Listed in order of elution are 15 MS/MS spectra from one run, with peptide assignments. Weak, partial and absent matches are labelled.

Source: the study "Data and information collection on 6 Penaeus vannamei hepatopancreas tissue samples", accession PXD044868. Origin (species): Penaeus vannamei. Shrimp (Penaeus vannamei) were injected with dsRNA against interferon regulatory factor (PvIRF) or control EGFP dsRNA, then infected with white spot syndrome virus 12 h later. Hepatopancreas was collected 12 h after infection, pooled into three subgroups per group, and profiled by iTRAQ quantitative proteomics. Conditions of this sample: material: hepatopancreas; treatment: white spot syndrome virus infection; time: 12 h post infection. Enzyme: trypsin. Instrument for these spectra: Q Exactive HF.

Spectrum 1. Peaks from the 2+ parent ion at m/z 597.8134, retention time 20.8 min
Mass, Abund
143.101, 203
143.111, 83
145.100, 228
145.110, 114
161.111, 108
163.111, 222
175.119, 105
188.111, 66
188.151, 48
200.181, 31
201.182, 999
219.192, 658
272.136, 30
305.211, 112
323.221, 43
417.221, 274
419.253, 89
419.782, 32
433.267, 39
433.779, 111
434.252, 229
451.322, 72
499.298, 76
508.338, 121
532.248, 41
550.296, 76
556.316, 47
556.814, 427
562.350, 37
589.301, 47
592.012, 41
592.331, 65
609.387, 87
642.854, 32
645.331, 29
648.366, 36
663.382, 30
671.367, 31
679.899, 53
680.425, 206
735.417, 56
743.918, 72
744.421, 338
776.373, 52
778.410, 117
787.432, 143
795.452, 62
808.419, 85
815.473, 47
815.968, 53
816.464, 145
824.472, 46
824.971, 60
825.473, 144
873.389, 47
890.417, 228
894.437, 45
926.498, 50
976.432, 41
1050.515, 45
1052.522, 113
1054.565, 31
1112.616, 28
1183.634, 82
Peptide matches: {"(itraq8)-NMIDQNR": 0.55, "another sequence or form": 0.45}
Matched peaks:
417.221	y3
778.410	b4
305.211	tag ion
175.119	y1
419.253	b1
550.296	b2
776.373	y6
589.301	prec-17^2
532.248	y4
272.136	y2-17
663.382	b3
645.331	y5

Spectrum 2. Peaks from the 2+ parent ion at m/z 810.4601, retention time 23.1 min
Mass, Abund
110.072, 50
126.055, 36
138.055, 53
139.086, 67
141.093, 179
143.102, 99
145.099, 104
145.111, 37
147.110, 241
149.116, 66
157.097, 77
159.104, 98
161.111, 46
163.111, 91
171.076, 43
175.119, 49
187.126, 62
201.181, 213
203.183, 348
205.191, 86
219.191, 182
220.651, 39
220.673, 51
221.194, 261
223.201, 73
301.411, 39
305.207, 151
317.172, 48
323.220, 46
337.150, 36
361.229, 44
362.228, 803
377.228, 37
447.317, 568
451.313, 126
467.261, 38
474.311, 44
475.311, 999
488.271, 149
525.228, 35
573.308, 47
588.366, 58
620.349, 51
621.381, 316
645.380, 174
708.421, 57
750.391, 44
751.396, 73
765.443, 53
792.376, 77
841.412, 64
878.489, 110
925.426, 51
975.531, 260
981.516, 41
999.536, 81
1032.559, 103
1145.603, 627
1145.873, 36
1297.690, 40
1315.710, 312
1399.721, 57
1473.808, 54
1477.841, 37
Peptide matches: {"(itraq8)-GLP(ox)GPP(ox)GSP(ox)GK(itraq8)": 0.75, "another sequence or form": 0.25}
Matched peaks:
475.311	b2
362.228	b1
1145.603	y9
447.317	a2
621.381	y3
975.531	y7
645.380	b4
488.271	y7^2
451.313	y1
878.489	y6
1032.559	y8
999.536	b8
588.366	b3
708.421	y4
765.443	y5
573.308	y9^2
171.076	internal P(ox)G
981.516	b8-18
525.228	internal P(ox)GPP(ox)GS

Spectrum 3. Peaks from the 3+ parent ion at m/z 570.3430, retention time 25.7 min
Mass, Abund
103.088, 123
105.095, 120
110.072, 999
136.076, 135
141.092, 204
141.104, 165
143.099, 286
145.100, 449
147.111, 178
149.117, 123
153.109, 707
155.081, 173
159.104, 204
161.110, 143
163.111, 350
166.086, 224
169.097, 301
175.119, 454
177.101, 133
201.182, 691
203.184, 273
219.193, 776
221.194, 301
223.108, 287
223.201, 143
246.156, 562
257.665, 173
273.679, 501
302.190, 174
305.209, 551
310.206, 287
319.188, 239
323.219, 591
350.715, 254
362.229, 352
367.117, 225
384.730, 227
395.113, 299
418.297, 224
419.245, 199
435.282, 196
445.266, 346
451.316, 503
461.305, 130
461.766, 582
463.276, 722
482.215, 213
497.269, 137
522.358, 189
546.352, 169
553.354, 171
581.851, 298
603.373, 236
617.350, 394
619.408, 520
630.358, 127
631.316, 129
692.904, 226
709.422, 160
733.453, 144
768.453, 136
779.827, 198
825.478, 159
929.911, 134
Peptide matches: {"FK(itraq8)EPAVNPAK(itraq8)": 0.65, "another sequence or form": 0.35}
Matched peaks:
619.408	y3
451.316	y1
310.206	y3^2
522.358	y2
709.422	b3
733.453	y4

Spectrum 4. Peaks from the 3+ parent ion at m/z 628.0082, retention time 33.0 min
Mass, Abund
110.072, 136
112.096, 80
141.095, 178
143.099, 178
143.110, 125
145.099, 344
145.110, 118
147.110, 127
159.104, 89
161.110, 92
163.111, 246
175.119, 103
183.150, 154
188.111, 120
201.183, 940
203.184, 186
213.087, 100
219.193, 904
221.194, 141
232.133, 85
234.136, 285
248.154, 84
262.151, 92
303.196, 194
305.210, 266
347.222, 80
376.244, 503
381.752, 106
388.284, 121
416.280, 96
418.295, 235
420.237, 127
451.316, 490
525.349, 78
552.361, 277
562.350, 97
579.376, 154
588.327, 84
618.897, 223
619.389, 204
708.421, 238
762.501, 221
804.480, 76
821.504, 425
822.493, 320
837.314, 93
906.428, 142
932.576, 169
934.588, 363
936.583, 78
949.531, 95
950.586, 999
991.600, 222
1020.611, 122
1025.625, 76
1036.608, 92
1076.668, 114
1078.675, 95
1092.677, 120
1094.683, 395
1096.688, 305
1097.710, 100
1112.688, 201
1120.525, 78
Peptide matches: {"(itraq8)-APDC(cam)TGVDPLTK(itraq8)": 0.75, "another sequence or form": 0.25}
Matched peaks:
376.244	b1
451.316	y1
552.361	y2
305.210	tag ion
762.501	y4
906.428	b6
381.752	y4^2
588.327	b3
1120.525	b8

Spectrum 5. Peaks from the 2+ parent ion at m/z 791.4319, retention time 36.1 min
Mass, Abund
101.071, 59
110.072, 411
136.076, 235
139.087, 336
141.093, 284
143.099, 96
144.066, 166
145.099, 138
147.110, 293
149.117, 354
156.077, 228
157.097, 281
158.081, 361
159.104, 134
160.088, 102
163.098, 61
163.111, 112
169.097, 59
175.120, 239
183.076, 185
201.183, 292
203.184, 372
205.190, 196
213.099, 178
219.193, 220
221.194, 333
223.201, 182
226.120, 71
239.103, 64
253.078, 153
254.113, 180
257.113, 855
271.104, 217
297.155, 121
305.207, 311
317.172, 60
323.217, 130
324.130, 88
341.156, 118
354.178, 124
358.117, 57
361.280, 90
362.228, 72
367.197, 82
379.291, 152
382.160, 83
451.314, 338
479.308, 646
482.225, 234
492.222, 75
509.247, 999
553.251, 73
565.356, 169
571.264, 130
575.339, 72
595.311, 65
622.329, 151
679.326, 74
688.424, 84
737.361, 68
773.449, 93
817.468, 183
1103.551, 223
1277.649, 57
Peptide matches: {"(itraq8)-GNVLEPQGIVHD": 0.30, "another sequence or form": 0.70}
Matched peaks:
110.072	H immonium
271.104	y2
817.468	b5
688.424	b4
362.228	b1
575.339	b3
101.071	Q immonium

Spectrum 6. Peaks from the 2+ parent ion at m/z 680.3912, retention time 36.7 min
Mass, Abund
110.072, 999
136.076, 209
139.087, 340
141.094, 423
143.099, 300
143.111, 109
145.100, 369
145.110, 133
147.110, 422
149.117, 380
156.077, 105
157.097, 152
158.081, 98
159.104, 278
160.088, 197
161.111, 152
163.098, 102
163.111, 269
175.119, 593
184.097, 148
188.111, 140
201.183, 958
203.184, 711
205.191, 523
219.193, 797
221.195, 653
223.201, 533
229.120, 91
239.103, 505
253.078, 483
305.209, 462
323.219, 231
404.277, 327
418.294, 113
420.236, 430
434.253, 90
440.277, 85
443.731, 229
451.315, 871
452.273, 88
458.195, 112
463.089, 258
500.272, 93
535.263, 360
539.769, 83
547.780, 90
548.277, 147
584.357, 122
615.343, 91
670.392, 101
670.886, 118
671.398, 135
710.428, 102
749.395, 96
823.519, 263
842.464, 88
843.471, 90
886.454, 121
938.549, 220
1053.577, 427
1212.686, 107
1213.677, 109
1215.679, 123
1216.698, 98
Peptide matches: {"(itraq8)-DDITHILAR via the M+2 peak": 0.99}
Chemical formula: C52[13C]7H100N17[15N]O18; Calculated mass: 1356.7668 Da
Matched peaks:
110.072	H immonium
175.119	y1
305.209	tag ion
420.236	b1
535.263	b2
823.519	y7
443.731	b5^2
938.549	y8
886.454	b5
710.428	y6
670.392	prec-18^2
749.395	b4
500.272	b6^2

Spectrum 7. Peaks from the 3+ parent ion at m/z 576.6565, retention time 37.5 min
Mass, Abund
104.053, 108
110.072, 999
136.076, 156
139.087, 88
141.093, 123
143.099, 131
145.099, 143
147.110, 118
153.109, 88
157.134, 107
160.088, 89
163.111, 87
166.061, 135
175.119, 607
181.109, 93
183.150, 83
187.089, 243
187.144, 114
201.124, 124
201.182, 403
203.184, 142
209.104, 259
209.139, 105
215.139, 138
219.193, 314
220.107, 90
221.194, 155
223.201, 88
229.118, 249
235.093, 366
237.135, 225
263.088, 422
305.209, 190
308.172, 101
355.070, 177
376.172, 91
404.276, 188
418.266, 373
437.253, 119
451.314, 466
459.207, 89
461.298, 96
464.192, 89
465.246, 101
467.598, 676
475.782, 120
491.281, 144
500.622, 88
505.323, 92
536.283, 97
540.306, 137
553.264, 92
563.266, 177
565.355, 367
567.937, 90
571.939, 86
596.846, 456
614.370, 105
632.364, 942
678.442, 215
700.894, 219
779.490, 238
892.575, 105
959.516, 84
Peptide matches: {"LDVHAIEDLK(itraq8)DR": 0.99}
Chemical formula: C68[13C]7H126N21[15N]O24; Calculated mass: 1726.9521 Da; Source protein: Alanine--tRNA ligase (C7M84_024675, A0A3R7PZK5); Protein's organism: Penaeus vannamei
Matched peaks:
110.072	H immonium
632.364	y8^2
467.598	y9^3
175.119	y1
596.846	y7^2
418.266	y4^2
229.118	b2
700.894	y9^2
540.306	y6^2
201.124	a2
475.782	y5^2
437.253	a4
465.246	b4
308.172	internal VHA
536.283	b5
500.622	y10^3

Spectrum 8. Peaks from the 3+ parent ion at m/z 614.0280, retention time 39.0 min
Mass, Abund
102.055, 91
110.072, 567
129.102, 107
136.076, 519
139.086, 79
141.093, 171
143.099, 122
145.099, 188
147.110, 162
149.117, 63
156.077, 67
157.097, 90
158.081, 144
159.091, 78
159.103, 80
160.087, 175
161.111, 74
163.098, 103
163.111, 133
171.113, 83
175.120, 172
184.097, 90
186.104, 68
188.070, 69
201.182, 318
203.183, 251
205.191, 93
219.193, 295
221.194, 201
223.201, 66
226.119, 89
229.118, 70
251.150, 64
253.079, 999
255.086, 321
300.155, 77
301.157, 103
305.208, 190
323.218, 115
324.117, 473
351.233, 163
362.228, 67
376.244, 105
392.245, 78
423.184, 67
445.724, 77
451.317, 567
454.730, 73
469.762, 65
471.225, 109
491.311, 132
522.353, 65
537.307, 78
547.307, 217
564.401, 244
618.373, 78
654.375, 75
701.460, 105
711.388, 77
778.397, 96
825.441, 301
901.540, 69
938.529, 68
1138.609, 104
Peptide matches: {"(itraq8)-SVYGNIAEHLK(itraq8) via the M+1 peak": 0.99}
Chemical formula: C69[13C]14H135N21[15N]2O23; Calculated mass: 1838.0512 Da; Source protein: Inactive hydroxysteroid dehydrogenase-like protein 1 (C7M84_002736, A0A3R7P8K1); Protein's organism: Penaeus vannamei
Matched peaks:
110.072	H immonium
451.317	y1
136.076	Y immonium
825.441	b5
564.401	y2
351.233	y3^2
491.311	b2
701.460	y3
1138.609	b8
102.055	E immonium
392.245	b1
654.375	b3
901.540	y5
938.529	b6

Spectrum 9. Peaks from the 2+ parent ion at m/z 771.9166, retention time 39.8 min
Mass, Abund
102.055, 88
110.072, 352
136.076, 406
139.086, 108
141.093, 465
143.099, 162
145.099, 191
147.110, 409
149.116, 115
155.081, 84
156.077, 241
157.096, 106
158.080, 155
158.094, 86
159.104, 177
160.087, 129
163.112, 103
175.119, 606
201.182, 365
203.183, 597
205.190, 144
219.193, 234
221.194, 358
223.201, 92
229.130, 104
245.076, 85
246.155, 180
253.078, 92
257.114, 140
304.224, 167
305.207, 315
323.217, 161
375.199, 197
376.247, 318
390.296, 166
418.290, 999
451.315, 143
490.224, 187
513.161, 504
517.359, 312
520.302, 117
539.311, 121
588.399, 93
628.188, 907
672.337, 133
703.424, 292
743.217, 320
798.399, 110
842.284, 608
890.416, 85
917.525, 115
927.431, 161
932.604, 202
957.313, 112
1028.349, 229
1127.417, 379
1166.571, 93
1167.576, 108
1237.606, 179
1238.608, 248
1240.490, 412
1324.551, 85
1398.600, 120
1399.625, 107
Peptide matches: {"(itraq8)-AYLALTDDEAR via the M+1 peak": 0.99}
Chemical formula: C60[13C]7H108N17[15N]O23; Calculated mass: 1540.8040 Da; Source protein: Translocation protein SEC63-like (C7M84_007788, A0A423TB76); Protein's organism: Penaeus vannamei
Matched peaks:
175.119	y1
136.076	Y immonium
376.247	b1
375.199	y3
490.224	y4
246.155	y2
539.311	b2
1167.576	y10+i
229.130	y2-17
1166.571	y10
102.055	E immonium
158.094	y1-17
890.416	y8

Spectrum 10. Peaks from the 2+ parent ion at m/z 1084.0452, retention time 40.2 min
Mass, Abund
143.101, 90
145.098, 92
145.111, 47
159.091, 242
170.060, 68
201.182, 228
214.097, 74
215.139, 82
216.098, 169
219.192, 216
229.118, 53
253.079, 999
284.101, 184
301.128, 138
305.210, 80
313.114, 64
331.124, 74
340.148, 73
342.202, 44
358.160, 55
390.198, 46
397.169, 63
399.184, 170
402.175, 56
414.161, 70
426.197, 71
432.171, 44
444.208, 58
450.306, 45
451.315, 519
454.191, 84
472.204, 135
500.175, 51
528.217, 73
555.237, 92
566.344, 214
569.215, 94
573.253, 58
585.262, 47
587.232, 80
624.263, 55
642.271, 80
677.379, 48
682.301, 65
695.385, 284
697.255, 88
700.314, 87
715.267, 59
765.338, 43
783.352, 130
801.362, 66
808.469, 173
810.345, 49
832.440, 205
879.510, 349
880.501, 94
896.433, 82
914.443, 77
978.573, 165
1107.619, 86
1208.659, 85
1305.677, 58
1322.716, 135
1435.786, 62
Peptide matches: {"WNTDNTLNTEVAIEDK(itraq8)": 0.99}
Chemical formula: C86[13C]7H147N24[15N]O34; Calculated mass: 2166.0747 Da
Matched peaks:
451.315	y1
879.510	y5
695.385	y3
159.091	W immonium
566.344	y2
284.101	b2-17
808.469	y4
978.573	y6
301.128	b2
1322.716	y9
1107.619	y7
1208.659	y8
305.210	tag ion
331.124	internal NTD
340.148	internal IED-18
313.114	internal NTD-18
1435.786	y10
715.267	b6-17
1305.677	y9-17
444.208	internal DNTL
402.175	b3
358.160	internal IED
500.175	b4-17
677.379	y3-18
432.171	internal TDNT

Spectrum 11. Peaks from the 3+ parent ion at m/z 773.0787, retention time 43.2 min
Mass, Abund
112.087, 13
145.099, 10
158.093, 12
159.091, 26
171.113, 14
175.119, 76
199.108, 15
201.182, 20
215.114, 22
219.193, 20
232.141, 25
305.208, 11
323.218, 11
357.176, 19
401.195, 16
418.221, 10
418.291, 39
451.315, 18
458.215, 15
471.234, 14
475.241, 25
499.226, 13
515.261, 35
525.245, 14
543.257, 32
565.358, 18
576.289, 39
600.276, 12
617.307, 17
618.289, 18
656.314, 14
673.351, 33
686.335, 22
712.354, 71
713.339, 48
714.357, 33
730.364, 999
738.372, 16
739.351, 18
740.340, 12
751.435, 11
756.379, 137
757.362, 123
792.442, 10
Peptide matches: {"(itraq8)-SLEASVESEEVTWNK(itraq8) via the M+1 peak": 0.55, "another sequence or form": 0.45}
Matched peaks:
159.091	W immonium
451.315	y1
565.358	y2
751.435	y3
792.442	b5

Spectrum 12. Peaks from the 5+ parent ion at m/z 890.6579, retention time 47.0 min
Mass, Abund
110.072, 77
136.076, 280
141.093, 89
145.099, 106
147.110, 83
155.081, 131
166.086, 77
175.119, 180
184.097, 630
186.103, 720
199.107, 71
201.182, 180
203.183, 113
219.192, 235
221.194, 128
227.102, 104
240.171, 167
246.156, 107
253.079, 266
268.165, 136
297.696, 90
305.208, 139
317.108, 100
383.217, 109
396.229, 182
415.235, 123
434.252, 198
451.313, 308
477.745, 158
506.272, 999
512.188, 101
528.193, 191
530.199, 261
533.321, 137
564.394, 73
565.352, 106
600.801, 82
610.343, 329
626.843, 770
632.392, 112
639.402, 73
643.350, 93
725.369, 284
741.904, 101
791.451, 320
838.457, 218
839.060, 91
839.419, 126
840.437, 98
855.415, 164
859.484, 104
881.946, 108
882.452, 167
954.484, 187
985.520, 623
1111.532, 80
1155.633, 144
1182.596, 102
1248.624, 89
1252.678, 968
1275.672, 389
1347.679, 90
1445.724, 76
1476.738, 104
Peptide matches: {"(itraq8)-GYSENVVEISEGPSAFEETEK(itraq8)IPDNPYGYSTK(itraq8)": 0.60, "another sequence or form": 0.40}
Matched peaks:
136.076	Y immonium
954.484	b6
855.415	b5
859.484	y5
1182.596	b8
1445.724	y10
639.402	y3

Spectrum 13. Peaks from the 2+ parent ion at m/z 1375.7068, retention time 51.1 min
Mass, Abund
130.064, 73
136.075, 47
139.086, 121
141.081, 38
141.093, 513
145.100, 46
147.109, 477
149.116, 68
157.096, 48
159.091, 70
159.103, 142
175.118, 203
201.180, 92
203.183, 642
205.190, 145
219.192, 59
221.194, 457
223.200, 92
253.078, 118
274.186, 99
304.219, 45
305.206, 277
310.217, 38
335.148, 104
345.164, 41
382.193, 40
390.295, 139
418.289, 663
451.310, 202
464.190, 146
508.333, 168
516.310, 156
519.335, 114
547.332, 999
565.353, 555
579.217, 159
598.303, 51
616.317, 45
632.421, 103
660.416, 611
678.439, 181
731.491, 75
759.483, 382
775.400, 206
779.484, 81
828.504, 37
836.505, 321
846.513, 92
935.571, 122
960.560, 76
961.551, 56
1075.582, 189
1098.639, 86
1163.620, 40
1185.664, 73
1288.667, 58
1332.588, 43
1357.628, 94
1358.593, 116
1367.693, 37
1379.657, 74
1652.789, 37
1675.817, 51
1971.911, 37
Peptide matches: {"(itraq8)-IEIVSNDSGC(cam)WSYVGTIGGK(itraq8)": 0.99}
Chemical formula: C107[13C]14H192N30[15N]2O38S; Calculated mass: 2749.4206 Da
Matched peaks:
547.332	b2
418.289	b1
660.416	b3
565.353	y3
759.483	b4
836.505	y6
451.310	y1
1075.582	b7
678.439	y4
508.333	y2
390.295	a1
935.571	y7
519.335	a2
632.421	a3
846.513	b5
1098.639	y8
779.484	y5
960.560	b6
731.491	a4
1379.657	b10
1185.664	y9
159.091	W immonium
1675.817	y13
157.096	internal VG
136.075	Y immonium
1971.911	b15
828.504	b5-18

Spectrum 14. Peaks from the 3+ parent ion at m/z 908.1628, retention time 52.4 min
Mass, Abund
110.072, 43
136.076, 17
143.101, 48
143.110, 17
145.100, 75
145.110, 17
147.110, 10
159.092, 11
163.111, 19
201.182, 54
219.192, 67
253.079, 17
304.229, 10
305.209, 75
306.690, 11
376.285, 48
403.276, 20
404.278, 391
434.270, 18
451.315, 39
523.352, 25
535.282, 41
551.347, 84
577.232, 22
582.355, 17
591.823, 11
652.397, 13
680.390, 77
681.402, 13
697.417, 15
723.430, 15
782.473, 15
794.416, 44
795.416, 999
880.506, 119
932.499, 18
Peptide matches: {"(itraq8)-VHAVVGVLSDDTDPMVTVMK(itraq8) via the M+1 peak": 0.80, "another sequence or form": 0.20}
Matched peaks:
404.278	b1
305.209	tag ion
376.285	a1
110.072	H immonium
451.315	y1
434.270	b6^2
582.355	y2
782.473	y4
306.690	b3^2

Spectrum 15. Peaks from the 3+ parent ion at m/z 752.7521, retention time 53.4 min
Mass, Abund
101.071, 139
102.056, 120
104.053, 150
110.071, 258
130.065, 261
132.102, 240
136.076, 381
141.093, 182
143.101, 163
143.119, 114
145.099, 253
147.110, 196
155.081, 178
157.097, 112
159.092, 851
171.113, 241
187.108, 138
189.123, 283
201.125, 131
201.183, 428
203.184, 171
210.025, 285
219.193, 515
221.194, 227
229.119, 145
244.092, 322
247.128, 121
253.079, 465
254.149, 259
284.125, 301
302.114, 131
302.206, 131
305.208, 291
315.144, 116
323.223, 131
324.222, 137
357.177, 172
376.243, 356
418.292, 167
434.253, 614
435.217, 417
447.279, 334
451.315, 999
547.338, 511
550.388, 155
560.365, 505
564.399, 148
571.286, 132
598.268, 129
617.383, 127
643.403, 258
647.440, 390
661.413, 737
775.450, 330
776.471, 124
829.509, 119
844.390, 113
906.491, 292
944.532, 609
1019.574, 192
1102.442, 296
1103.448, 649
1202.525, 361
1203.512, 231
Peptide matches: {"(itraq8)-ELLDMIN(deam)QFAEPVK(itraq8)": 0.60, "(itraq8)-ELLDMINQFAEPVK(itraq8) via the M+1 peak": 0.15, "(itraq8)-ELLDMINQ(deam)FAEPVK(itraq8)": 0.15}
Either deamidation, or the instrument picked a heavier isotope.
Source protein: Laminin subunit alpha (C7M84_002668, A0A423TQC0); Protein's organism: Penaeus vannamei
Matched peaks, assuming the first:
451.315	y1
434.253	b1
547.338	b2
647.440	y3
775.450	b4
906.491	b5
1019.574	b6
357.177	internal IN(deam)Q
550.388	y2
104.053	M immonium
101.071	Q immonium
324.222	y3^2
776.471	y4
102.056	E immonium
829.509	y5-18